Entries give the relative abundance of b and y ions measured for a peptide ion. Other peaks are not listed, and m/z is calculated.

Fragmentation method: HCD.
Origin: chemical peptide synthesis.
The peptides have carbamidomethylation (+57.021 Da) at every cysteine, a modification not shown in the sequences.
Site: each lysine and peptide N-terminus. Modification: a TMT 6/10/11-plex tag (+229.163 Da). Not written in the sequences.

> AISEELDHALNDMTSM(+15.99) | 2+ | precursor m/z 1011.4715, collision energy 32
Mz 166.053 Int 4 "y1"
Mz 253.085 Int 8 "y2"
Mz 301.207 Int 7 "b1"
Mz 354.133 Int 6 "y3"
Mz 414.291 Int 7 "b2"
Mz 485.173 Int 3 "y4"
Mz 501.323 Int 2 "b3"
Mz 562.793 Int 42 "b8++"
Mz 598.311 Int 46 "b9++"
Mz 600.200 Int 2 "y5"
Mz 630.366 Int 6 "b4"
Mz 654.854 Int 28 "b10++"
Mz 711.875 Int 20 "b11++"
Mz 714.243 Int 3 "y6"
Mz 759.409 Int 11 "b5"
Mz 769.388 Int 100 "b12++"
Mz 827.327 Int 3 "y7"
Mz 834.909 Int 22 "b13++"
Mz 872.493 Int 8 "b6"
Mz 885.432 Int 10 "b14++"
Mz 928.949 Int 8 "b15++"
Mz 987.520 Int 33 "b7"
Mz 1035.423 Int 3 "y9"
Mz 1124.578 Int 15 "b8"
Mz 1195.616 Int 10 "b9"
Mz 1308.700 Int 6 "b10"
Mz 1537.770 Int 2 "b12"

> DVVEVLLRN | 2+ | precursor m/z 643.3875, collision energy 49
Mz 133.061 Int 4 "y1"
Mz 345.197 Int 75 "b1"
Mz 402.246 Int 3 "y3"
Mz 444.266 Int 46 "b2"
Mz 515.330 Int 8 "y4"
Mz 543.334 Int 44 "b3"
Mz 614.398 Int 4 "y5"
Mz 672.377 Int 100 "b4"
Mz 743.441 Int 7 "y6"
Mz 771.445 Int 27 "b5"
Mz 884.529 Int 4 "b6"
Mz 941.578 Int 3 "y8"

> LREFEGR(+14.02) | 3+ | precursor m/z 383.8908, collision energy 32
Mz 189.135 Int 42 "y1"
Mz 246.156 Int 100 "y2"
Mz 250.181 Int 41 "b2++"
Mz 261.637 Int 8 "y4++"
Mz 314.703 Int 16 "b3++"
Mz 343.254 Int 35 "b1"
Mz 375.199 Int 92 "y3"
Mz 388.237 Int 10 "b4++"
Mz 404.209 Int 14 "y6++"
Mz 452.758 Int 25 "b5++"
Mz 481.269 Int 20 "b6++"
Mz 522.267 Int 65 "y4"
Mz 651.310 Int 31 "y5"

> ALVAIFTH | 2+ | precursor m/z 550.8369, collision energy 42
Mz 156.077 Int 87 "y1"
Mz 257.124 Int 19 "y2"
Mz 301.207 Int 23 "b1"
Mz 404.193 Int 3 "y3"
Mz 414.291 Int 40 "b2"
Mz 513.360 Int 56 "b3"
Mz 584.397 Int 100 "b4"
Mz 697.481 Int 26 "b5"
Mz 844.549 Int 3 "b6"
Mz 945.597 Int 2 "b7"

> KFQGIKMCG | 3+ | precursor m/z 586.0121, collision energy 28
Mz 236.070 Int 19 "y2"
Mz 294.218 Int 55 "b1++"
Mz 367.110 Int 10 "y3"
Mz 367.752 Int 50 "b2++"
Mz 431.781 Int 100 "b3++"
Mz 460.292 Int 32 "b4++"
Mz 516.834 Int 46 "b5++"
Mz 695.463 Int 15 "b6++"
Mz 724.368 Int 29 "y4"
Mz 837.452 Int 10 "y5"
Mz 894.474 Int 29 "y6"
Mz 1022.532 Int 8 "y7"
Mz 1032.661 Int 6 "b5"
Mz 1169.601 Int 9 "y8"

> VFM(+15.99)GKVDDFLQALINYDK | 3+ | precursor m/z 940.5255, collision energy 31
Mz 329.239 Int 20 "b1"
Mz 376.276 Int 62 "y1"
Mz 441.250 Int 1 "y5++"
Mz 476.307 Int 6 "b2"
Mz 491.303 Int 23 "y2"
Mz 519.315 Int 4 "b5++"
Mz 568.849 Int 5 "b6++"
Mz 597.340 Int 2 "y8++"
Mz 623.342 Int 2 "b3"
Mz 626.362 Int 39 "b7++"
Mz 654.366 Int 28 "y3"
Mz 683.876 Int 66 "b8++"
Mz 757.410 Int 20 "b9++"
Mz 768.409 Int 85 "y4"
Mz 813.952 Int 31 "b10++"
Mz 877.981 Int 50 "b11++"
Mz 881.493 Int 100 "y5"
Mz 913.500 Int 98 "b12++"
Mz 970.042 Int 68 "b13++"
Mz 994.577 Int 55 "y6"
Mz 1026.584 Int 33 "b14++"
Mz 1037.622 Int 2 "b5"
Mz 1065.614 Int 35 "y7"
Mz 1070.606 Int 1 "y14++"
Mz 1083.605 Int 14 "b15++"
Mz 1099.117 Int 6 "y15++"
Mz 1165.137 Int 4 "b16++"
Mz 1172.635 Int 3 "y16++"
Mz 1193.673 Int 20 "y8"
Mz 1222.650 Int 17 "b17++"
Mz 1246.169 Int 10 "y17++"
Mz 1306.757 Int 7 "y9"
Mz 1366.744 Int 2 "b8"
Mz 1453.825 Int 23 "y10"
Mz 1513.812 Int 1 "b9"
Mz 1568.852 Int 13 "y11"
Mz 1626.897 Int 2 "b10"
Mz 1683.879 Int 2 "y12"
Mz 1825.992 Int 1 "b12"

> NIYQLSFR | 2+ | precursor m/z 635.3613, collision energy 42
Mz 175.119 Int 85 "y1"
Mz 322.187 Int 15 "y2"
Mz 344.213 Int 100 "b1"
Mz 409.219 Int 14 "y3"
Mz 457.297 Int 94 "b2"
Mz 522.303 Int 11 "y4"
Mz 620.361 Int 70 "b3"
Mz 650.362 Int 8 "y5"
Mz 748.419 Int 60 "b4"
Mz 813.425 Int 18 "y6"
Mz 861.503 Int 11 "b5"
Mz 926.509 Int 10 "y7"
Mz 948.535 Int 6 "b6"

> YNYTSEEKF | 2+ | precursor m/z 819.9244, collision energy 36
Mz 393.234 Int 74 "b1"
Mz 507.276 Int 100 "b2"
Mz 523.344 Int 83 "y2"
Mz 652.387 Int 55 "y3"
Mz 670.340 Int 71 "b3"
Mz 737.385 Int 37 "b8++"
Mz 771.387 Int 56 "b4"
Mz 781.429 Int 30 "y4"
Mz 858.419 Int 26 "b5"
Mz 868.461 Int 69 "y5"
Mz 969.509 Int 69 "y6"
Mz 987.462 Int 56 "b6"
Mz 1116.505 Int 51 "b7"
Mz 1132.572 Int 33 "y7"
Mz 1246.615 Int 56 "y8"

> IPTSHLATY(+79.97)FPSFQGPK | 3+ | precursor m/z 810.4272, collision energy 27
Mz 343.254 Int 28 "b1"
Mz 376.276 Int 33 "y1"
Mz 383.226 Int 28 "b5++"
Mz 439.768 Int 30 "b6++"
Mz 473.328 Int 57 "y2"
Mz 475.287 Int 50 "b7++"
Mz 495.285 Int 44 "y7++"
Mz 525.811 Int 19 "b8++"
Mz 530.350 Int 62 "y3"
Mz 568.819 Int 25 "y8++"
Mz 647.326 Int 86 "b9++"
Mz 658.409 Int 27 "y4"
Mz 720.860 Int 100 "b10++"
Mz 765.446 Int 17 "b5"
Mz 805.477 Int 23 "y5"
Mz 812.902 Int 12 "b12++"
Mz 892.509 Int 14 "y6"
Mz 949.567 Int 8 "b7"
Mz 950.466 Int 17 "b14++"
Mz 989.562 Int 90 "y7"
Mz 1136.630 Int 20 "y8"
Mz 1440.713 Int 9 "b10"
Mz 1480.708 Int 7 "y10"
Mz 1551.745 Int 7 "y11"

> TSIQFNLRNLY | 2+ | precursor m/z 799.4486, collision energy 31
Mz 295.165 Int 10 "y2"
Mz 331.218 Int 46 "b1"
Mz 418.250 Int 39 "b2"
Mz 531.334 Int 50 "b3"
Mz 565.309 Int 17 "y4"
Mz 595.348 Int 85 "b8++"
Mz 652.370 Int 61 "b9++"
Mz 659.393 Int 89 "b4"
Mz 678.393 Int 20 "y5"
Mz 708.912 Int 93 "b10++"
Mz 792.436 Int 24 "y6"
Mz 806.461 Int 50 "b5"
Mz 920.504 Int 73 "b6"
Mz 939.505 Int 46 "y7"
Mz 1033.588 Int 36 "b7"
Mz 1067.563 Int 62 "y8"
Mz 1180.647 Int 30 "y9"
Mz 1267.679 Int 100 "y10"

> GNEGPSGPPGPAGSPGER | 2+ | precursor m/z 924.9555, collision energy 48
Mz 175.119 Int 91 "y1"
Mz 287.192 Int 65 "b1"
Mz 304.162 Int 5 "y2"
Mz 361.183 Int 4 "y3"
Mz 401.235 Int 95 "b2"
Mz 458.236 Int 71 "y4"
Mz 530.277 Int 93 "b3"
Mz 545.268 Int 17 "y5"
Mz 587.299 Int 100 "b4"
Mz 602.289 Int 22 "y6"
Mz 673.326 Int 6 "y7"
Mz 684.351 Int 11 "b5"
Mz 770.379 Int 19 "y8"
Mz 771.383 Int 49 "b6"
Mz 827.401 Int 22 "y9"
Mz 828.405 Int 67 "b7"
Mz 924.453 Int 25 "y10"
Mz 925.458 Int 19 "b8"
Mz 1021.506 Int 21 "y11"
Mz 1022.510 Int 6 "b9"
Mz 1078.528 Int 14 "y12"
Mz 1079.532 Int 12 "b10"
Mz 1165.560 Int 5 "y13"
Mz 1262.612 Int 8 "y14"
Mz 1319.634 Int 15 "y15"